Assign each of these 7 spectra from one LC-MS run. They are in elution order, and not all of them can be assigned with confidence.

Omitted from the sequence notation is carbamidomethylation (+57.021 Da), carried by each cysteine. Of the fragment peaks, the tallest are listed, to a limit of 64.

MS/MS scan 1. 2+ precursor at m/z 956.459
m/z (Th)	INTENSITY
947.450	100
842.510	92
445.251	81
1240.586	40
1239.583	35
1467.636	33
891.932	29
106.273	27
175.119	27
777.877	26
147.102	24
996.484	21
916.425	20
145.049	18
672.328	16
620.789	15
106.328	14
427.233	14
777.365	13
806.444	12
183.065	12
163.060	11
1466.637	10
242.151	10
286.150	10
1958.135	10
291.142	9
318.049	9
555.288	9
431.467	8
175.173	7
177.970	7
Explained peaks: 175.119 [y1 +R] | 445.251 [y4 +AAQ] | 916.425 [y8] | 1239.583 [y11 +PPE] | 777.365 [y14 2+ +SAR] | 672.328 [b6] | 1466.637 [b13] | 286.150 [y2-NH3] | 947.450 [prec-NH3 2+] | 1240.586 [y11 isotope] | 1467.636 [b13 isotope]
Potential peptides:
- EVESARPPEPCVDAAQR at M+1: probable
Calculated mass: 1909.8952 Da; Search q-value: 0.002; Order taken from the database: E1-E3, S4-R6, P7-E9, P10-D13, A14-Q16

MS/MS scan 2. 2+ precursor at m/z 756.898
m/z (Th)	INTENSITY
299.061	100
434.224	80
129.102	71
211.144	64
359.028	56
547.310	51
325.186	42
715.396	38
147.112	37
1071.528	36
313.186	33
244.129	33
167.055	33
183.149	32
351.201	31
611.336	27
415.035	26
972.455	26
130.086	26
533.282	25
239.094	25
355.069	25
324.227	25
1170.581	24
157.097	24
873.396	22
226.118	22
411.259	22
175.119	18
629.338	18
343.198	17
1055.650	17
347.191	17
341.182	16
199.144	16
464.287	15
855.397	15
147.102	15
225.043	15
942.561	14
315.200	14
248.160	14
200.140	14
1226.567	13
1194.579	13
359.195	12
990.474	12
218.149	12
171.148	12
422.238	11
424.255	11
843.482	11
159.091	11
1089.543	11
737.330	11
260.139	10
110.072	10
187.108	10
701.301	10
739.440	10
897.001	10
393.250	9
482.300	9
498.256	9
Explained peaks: 147.112 [y1 +K] | 248.160 [y2 +T] | 701.301 [y7] | 873.396 [y9 +AT] | 972.455 [y10 +V] | 1071.528 [y11 +V] | 1170.581 [y12 +V] | 157.097 [b2 +GV] | 244.129 [b3 +S] | 343.198 [b4 +V] | 1194.579 [b13] | 130.086 [y1-NH3] | 226.118 [b3-H2O] | 325.186 [b4-H2O] | 424.255 [b5-H2O] | 129.102 [a2] | 315.200 [a4]
Potential peptides:
- GVSVVVVATSSADATK plus a sodium ion in place of a proton (+21.982 Da), site not determined: probable

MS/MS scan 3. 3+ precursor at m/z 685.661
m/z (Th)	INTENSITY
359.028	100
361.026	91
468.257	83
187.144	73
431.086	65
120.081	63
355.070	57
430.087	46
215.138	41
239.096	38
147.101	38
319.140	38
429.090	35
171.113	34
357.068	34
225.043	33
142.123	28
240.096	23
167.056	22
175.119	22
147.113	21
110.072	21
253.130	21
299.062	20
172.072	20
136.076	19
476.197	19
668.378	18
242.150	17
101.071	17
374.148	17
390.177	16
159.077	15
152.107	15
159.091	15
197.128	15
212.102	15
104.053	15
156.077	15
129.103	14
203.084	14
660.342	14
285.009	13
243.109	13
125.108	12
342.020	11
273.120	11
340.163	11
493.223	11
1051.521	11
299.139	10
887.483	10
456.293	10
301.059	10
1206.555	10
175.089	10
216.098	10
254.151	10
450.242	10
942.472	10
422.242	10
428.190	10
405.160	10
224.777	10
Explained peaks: 147.113 [y1 +K] | 468.257 [y4 +PSH] | 668.378 [y6 +SL] | 215.138 [b2 +LT] | 129.103 [y1-H2O] | 450.242 [y4-H2O] | 197.128 [b2-H2O] | 254.151 [b3-H2O] | 187.144 [a2] | 273.120 [internal TGN] | 319.140 [internal GNF] | 101.071 [imm(Q)] | 104.053 [imm(M)] | 110.072 [imm(H)] | 120.081 [imm(F)]
Potential peptides:
- LTGNFTSQFEM(+15.99)NSLPSHK at M+1: uncertain

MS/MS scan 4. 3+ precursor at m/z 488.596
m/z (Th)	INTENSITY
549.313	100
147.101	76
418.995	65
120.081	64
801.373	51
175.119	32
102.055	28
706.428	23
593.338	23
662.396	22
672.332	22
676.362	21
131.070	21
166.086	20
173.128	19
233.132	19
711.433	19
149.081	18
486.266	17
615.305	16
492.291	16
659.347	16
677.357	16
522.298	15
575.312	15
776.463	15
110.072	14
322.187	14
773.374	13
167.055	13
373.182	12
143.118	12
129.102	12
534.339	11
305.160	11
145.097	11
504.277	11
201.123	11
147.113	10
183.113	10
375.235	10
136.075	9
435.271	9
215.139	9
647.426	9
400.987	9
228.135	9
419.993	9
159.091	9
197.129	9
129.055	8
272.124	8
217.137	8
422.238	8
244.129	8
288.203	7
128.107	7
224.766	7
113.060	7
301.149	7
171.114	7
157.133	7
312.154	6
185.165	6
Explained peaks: 175.119 [y1 +R] | 322.187 [y2 +F] | 435.271 [y3 +L] | 492.291 [y4 +G] | 549.313 [y5 +G] | 662.396 [y6 +I] | 373.182 [b3 +RSE] | 486.266 [b4 +I] | 615.305 [b5 +E] | 672.332 [b6 +G] | 801.373 [b7 +E] | 305.160 [y2-NH3] | 773.374 [a7] | 228.135 [internal IGG] | 102.055 [imm(E)] | 120.081 [imm(F)]
Potential peptides:
- RSEIEGEIGGLFR at M+1: secure
Calculated mass: 1461.7576 Da; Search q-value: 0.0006; Protein's organism: Chlamydomonas reinhardtii; Order taken from the database: R1-E3

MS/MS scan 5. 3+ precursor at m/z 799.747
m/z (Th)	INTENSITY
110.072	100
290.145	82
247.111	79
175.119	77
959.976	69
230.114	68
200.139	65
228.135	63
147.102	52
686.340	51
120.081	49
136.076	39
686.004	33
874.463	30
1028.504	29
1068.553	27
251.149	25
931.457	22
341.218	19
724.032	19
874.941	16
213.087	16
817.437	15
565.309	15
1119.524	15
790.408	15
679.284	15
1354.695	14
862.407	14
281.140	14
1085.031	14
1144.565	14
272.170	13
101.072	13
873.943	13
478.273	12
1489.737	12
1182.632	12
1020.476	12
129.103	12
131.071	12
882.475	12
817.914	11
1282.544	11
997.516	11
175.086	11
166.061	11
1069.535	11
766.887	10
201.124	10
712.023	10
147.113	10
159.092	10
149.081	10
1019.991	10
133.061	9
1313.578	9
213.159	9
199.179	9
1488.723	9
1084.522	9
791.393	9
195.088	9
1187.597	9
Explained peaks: 175.119 [y1 +R] | 290.145 [y2 +D] | 281.140 [y4 2+ +RD] | 766.887 [y14 2+] | 873.943 [y16 2+ +LT] | 931.457 [y17 2+ +D] | 959.976 [y18 2+ +G] | 1028.504 [y19 2+ +H] | 686.004 [y19 3+] | 1085.031 [y20 2+ +L] | 228.135 [b2 +NI] | 341.218 [b3 +L] | 478.273 [b4 +H] | 817.437 [b16 2+] | 1144.565 [y10-NH3] | 1019.991 [y19-NH3 2+] | 1119.524 [b11-NH3] | 200.139 [a2] | 195.088 [internal HG] | 213.159 [internal VL] | 251.149 [internal LH] | 110.072 [imm(H)] | 686.340 [y19 3+ isotope]
Potential peptides:
- NILHGDLTGTNVLLTASDRDDR at M+1: probable
Calculated mass: 2395.2092 Da; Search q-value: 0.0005; Protein's organism: Chlamydomonas reinhardtii; Order taken from the database: N1-I2, L7-T8, G9-A16, S17-D18, R19-D20

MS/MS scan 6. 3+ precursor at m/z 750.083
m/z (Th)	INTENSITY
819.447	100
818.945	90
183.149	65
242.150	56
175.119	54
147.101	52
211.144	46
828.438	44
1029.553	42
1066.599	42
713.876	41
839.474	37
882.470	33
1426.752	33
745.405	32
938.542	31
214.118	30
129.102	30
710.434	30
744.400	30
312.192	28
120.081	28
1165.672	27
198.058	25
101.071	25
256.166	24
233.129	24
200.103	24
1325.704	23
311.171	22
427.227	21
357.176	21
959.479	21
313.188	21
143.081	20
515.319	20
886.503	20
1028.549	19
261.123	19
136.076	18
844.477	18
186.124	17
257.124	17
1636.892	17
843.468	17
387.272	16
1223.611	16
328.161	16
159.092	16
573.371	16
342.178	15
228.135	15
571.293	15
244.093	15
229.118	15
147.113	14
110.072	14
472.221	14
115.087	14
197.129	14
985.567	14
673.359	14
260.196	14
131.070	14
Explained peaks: 175.119 [y1 +R] | 387.272 [y3 +LV] | 573.371 [y5 +SV] | 710.434 [y6 +H] | 839.474 [y7 +E] | 938.542 [y8 +V] | 1066.599 [y9 +Q] | 1165.672 [y10 +V] | 1325.704 [y11 +C] | 1426.752 [y12 +T] | 713.876 [y12 2+] | 1636.892 [y14 +PI] | 818.945 [y14 2+] | 143.081 [b2 +AA] | 256.166 [b3 +I] | 1028.549 [b20-NH3 2+] | 115.087 [a2] | 228.135 [internal AGV] | 257.124 [internal QAG] | 312.192 [internal PIT] | 313.188 [internal AIQ] | 357.176 [internal QVE] | 472.221 [internal PITC] | 571.293 [internal PITCV] | 101.071 [imm(Q)] | 110.072 [imm(H)] | 819.447 [y14 2+ isotope]
Potential peptides:
- AAIQAGVPITCVQVEHSVLVR at M+1: secure
Calculated mass: 2246.2205 Da; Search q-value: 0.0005; Order taken from the database: Q4-V7, P8-I9, S17-V18, L19-V20

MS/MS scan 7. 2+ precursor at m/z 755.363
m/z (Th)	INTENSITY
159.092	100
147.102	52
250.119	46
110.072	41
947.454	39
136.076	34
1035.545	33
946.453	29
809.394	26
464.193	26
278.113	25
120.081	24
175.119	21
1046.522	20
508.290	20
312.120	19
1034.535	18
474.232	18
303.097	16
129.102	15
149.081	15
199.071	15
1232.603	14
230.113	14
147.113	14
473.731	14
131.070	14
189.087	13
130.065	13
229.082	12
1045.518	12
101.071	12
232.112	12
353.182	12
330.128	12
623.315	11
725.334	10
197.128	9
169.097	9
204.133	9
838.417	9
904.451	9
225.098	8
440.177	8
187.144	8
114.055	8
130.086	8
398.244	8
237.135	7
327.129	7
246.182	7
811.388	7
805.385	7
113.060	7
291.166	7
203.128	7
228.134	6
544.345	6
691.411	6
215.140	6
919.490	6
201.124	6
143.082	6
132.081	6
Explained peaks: 175.119 [y1 +R] | 508.290 [y4 +SVF] | 623.315 [y5 +D] | 809.394 [y6 +W] | 946.453 [y7 +H] | 473.731 [y7 2+] | 1045.518 [y8 +V] | 278.113 [b2 +NY] | 464.193 [b3 +W] | 250.119 [a2] | 237.135 [internal VH] | 110.072 [imm(H)] | 120.081 [imm(F)] | 136.076 [imm(Y)] | 159.092 [imm(W)] | 474.232 [y7 2+ isotope] | 947.454 [y7 isotope] | 1046.522 [y8 isotope]
Potential peptides:
- NYWVHWDSVFR at M+1: secure
Calculated mass: 1507.6997 Da; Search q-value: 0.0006; Protein's organism: Chlamydomonas reinhardtii; Order taken from the database: N1-Y2, S8-F10

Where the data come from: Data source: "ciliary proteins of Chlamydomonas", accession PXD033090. Organism(s): Chlamydomonas reinhardtii. Experimental condition: strain: 21gr (CC-1690, mt+); genotype: wild type; material: cilia. The proteins underwent trypsin digestion. Acquisition details: instrument Q Exactive HF, fragmentation HCD.